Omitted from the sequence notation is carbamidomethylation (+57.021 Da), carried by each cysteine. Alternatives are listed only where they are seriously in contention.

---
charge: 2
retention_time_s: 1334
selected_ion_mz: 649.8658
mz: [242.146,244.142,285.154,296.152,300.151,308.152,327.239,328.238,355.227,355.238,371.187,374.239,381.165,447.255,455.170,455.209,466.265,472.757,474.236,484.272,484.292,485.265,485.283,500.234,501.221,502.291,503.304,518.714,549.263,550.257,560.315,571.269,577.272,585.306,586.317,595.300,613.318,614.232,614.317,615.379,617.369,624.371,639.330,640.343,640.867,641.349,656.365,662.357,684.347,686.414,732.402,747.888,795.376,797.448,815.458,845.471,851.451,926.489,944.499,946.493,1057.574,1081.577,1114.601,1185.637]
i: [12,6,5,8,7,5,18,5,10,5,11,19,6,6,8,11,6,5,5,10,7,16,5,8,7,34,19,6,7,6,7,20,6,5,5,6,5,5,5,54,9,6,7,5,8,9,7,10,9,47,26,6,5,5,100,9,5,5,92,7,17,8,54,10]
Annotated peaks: y3 +K(fo)AK 374.239 | y4 +Q 502.291 | y5 +L 615.379 | y6 +A 686.414 | y7 +E 815.458 | y8 +E 944.499 | y8++ 472.757 | y9 +L 1057.574 | y10 +G 1114.601 | y11 +A 1185.637 | b3 +LAG 242.146 | b4 +L 355.238 | b5 +E 484.272 | b6 +E 613.318 | b7 +A 684.347 | b8 +L 797.448 | b10 +QK(fo) 1081.577 | y4-NH3 485.265 | y8-H2O 926.489 | b5-H2O 466.265 | b6-H2O 595.300 | a4 327.239 | parent-H2O++ 640.867 | parent-NH3++ 641.349 | int. QK(fo) 285.154 | int. GLE 300.151 | int. AGLE 371.187
Proposed peptide: LAGLEEALQK(fo)AK [strong, 85%]
Chemical formula: C57H99N15O19
Share of listed intensity explained: 66%
Precursor neutral mass: 1297.717 Da

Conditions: In terms of species, the sample is from Homo sapiens. Experimental condition: strain: HIEC-6; treatment: control IgG pull-down; extract: immunoprecipitation. Cleavage enzyme: trypsin. The instrument in this experiment was Bruker Daltonics timsTOF series.